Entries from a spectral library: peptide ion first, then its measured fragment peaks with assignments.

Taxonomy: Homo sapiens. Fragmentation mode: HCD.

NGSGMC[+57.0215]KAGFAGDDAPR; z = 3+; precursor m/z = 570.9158
129.103 Th, 100
120.081 Th, 87 Imm-F
136.076 Th, 85
343.209 Th, 68 y3
630.286 Th, 58 y6
976.450 Th, 51 y10
458.237 Th, 49 y4
175.120 Th, 48 y1
272.173 Th, 44 y2
905.416 Th, 40 y9
701.317 Th, 39 y7
172.072 Th, 32 b2
133.044 Th, 28 Imm-C(cam)
255.146 Th, 28 y2-NH3
289.134 Th, 26 int. C[+57.0215]K
110.072 Th, 24
719.852 Th, 19
283.144 Th, 18
127.051 Th, 17 int. GS-H2O
144.077 Th, 17 a2
573.265 Th, 15 y5
733.848 Th, 13
104.054 Th, 13 Imm-M
691.357 Th, 12
848.386 Th, 12 y8
271.122 Th, 11
130.065 Th, 11
698.325 Th, 11
101.072 Th, 11 int. AG-CO
115.087 Th, 11
769.383 Th, 10
553.275 Th, 10
177.103 Th, 10 int. GF-CO
102.056 Th, 10
112.087 Th, 10 Imm-R-NH3
129.066 Th, 9 int. AG
699.360 Th, 9
130.050 Th, 9
147.113 Th, 9
718.846 Th, 9
225.052 Th, 8
602.303 Th, 8
272.108 Th, 8
1104.544 Th, 8 y11
155.046 Th, 8 b2-NH3
148.061 Th, 8
619.329 Th, 8
705.850 Th, 8
113.072 Th, 8
686.342 Th, 8
241.094 Th, 7 b3-H2O
155.082 Th, 7
428.572 Th, 7
141.103 Th, 7 int. AP-CO
689.824 Th, 7
159.092 Th, 7
428.238 Th, 4
360.168 Th, 4
158.093 Th, 4 y1-NH3
709.683 Th, 4
690.846 Th, 4
224.068 Th, 4
719.358 Th, 4
226.119 Th, 4
689.334 Th, 4
783.884 Th, 4
705.347 Th, 4
532.295 Th, 4
205.098 Th, 4 int. GF
212.139 Th, 4
783.385 Th, 4
506.275 Th, 4
564.275 Th, 4
169.098 Th, 4 int. AP
116.072 Th, 4
240.136 Th, 4
349.100 Th, 3 int. GMC[+57.0215]
242.078 Th, 3 b3-NH3
185.057 Th, 3
183.113 Th, 3
200.067 Th, 3
145.062 Th, 3 int. GS
130.087 Th, 3
603.812 Th, 3
654.816 Th, 3
173.130 Th, 3
199.072 Th, 3
298.117 Th, 3 b4-H2O
684.338 Th, 3
530.221 Th, 3
195.114 Th, 3
276.135 Th, 3 int. AGF
772.890 Th, 3
567.285 Th, 3
149.024 Th, 3
803.855 Th, 3
191.118 Th, 3
270.110 Th, 3
259.104 Th, 3 b3
552.777 Th, 3 y11^2+
Chance of being right: 0.99

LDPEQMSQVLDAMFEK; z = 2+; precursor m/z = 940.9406
826.885 Th, 100 y14^2+
1167.568 Th, 87 y10
355.160 Th, 85 int. PEQ
1298.609 Th, 65 y11
853.408 Th, 53 y7
1278.160 Th, 51
227.102 Th, 45 int. PE
952.478 Th, 40 y8
625.297 Th, 33 y5
423.221 Th, 33 y3
740.326 Th, 32 y6
818.373 Th, 30 y14-NH3^2+
1426.674 Th, 24 y12
199.107 Th, 22 int. PE-CO
486.201 Th, 22 int. PEQM
1279.128 Th, 21
1080.532 Th, 17 y9
266.123 Th, 16
249.097 Th, 16
583.270 Th, 16 b5
554.262 Th, 16 y4
1409.642 Th, 16 y12-NH3
1028.467 Th, 15 b9
714.311 Th, 14 b6
800.357 Th, 13
147.112 Th, 12 y1
258.143 Th, 12 y2-H2O
155.092 Th, 11
701.287 Th, 10 int. PEQMSQ
1427.660 Th, 10
110.071 Th, 10
244.128 Th, 6
276.154 Th, 6 y2
470.187 Th, 6 int. DPEQ
1555.717 Th, 6 y13
687.922 Th, 6
1410.627 Th, 6
817.874 Th, 5 y14-H2O^2+
1169.562 Th, 5
705.328 Th, 5 y12-NH3^2+
229.117 Th, 5 b2
129.102 Th, 5 y1-H2O
120.081 Th, 5 Imm-F
201.122 Th, 5 a2
601.229 Th, 5
573.229 Th, 5 int. PEQMS
801.337 Th, 5 b7
783.338 Th, 5 b7-H2O
1136.594 Th, 4
342.126 Th, 4 int. DPE
134.993 Th, 4
889.463 Th, 4
944.424 Th, 4
1778.684 Th, 4
464.950 Th, 4
589.589 Th, 4
745.347 Th, 4
1448.986 Th, 4
809.373 Th, 3
814.904 Th, 3
697.296 Th, 3
327.166 Th, 3
455.218 Th, 3
177.003 Th, 3
248.114 Th, 3
488.215 Th, 3
232.110 Th, 3 int. QM-CO
277.118 Th, 3 int. FE
221.377 Th, 2
359.156 Th, 2
166.965 Th, 2
136.076 Th, 2
260.105 Th, 2 int. QM
186.516 Th, 2
212.031 Th, 2
166.634 Th, 2
146.317 Th, 2
120.867 Th, 2
Chance of being right: 0.99